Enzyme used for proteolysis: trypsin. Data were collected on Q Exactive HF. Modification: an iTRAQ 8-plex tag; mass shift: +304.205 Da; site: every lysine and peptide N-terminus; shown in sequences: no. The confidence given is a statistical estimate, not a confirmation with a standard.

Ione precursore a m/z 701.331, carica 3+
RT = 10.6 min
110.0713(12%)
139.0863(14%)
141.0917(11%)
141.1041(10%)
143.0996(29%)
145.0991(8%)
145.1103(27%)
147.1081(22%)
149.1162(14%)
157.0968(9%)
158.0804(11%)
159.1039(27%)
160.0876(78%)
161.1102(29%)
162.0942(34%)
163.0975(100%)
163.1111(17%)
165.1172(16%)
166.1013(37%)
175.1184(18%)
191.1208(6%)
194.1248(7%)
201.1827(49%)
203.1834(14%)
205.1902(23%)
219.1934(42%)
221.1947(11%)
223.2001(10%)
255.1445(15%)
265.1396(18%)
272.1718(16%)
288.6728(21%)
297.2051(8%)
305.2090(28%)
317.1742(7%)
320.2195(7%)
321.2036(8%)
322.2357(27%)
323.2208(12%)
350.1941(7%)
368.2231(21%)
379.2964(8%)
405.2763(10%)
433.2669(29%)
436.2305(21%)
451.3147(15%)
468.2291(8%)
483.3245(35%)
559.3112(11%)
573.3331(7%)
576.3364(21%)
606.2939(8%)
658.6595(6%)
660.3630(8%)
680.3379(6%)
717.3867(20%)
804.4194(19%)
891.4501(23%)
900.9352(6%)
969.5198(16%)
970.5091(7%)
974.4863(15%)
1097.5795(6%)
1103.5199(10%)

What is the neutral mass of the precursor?
Take the m/z, subtract 1.00728, multiply what remains by 3, and you get 2100.971 Da.

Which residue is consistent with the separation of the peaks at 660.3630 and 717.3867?
Observed 57.0237, residue mass 57.0215, matched to glycine (G).

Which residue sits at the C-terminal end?
Arginine (R).

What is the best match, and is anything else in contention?
RDPM[Oxidation]DEM[Oxidation]SSGSSTLPR
Estimated confidence: very high, 99%
Competing matches: none found

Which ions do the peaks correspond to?
* 175.1184 = y_1
* 272.1718 = y_2
* 573.3331 = y_5
* 660.3630 = y_6
* 717.3867 = y_7
* 804.4194 = y_8
* 891.4501 = y_9
* 576.3364 = b_2
* 288.6728 = b_2^2
* 468.2291 = b_5^2
* 255.1445 = y_2-NH3
* 350.1941 = y_7-H2O^2
* 974.4863 = y_10-CH4SO
* 559.3112 = b_2-NH3
* 305.2090 = tag ion

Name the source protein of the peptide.
Receptor expression-enhancing protein (A0A3Q1G669), residues 176 to 191.

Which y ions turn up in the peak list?
y1, y2, y5, y6, y7, y8 and y9.

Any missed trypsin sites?
1 missed: after R1.

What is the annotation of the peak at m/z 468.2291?
The annotation at m/z 468.2291 is b_5^2, which stands for the first 5 residues (RDPMD), charge 2+.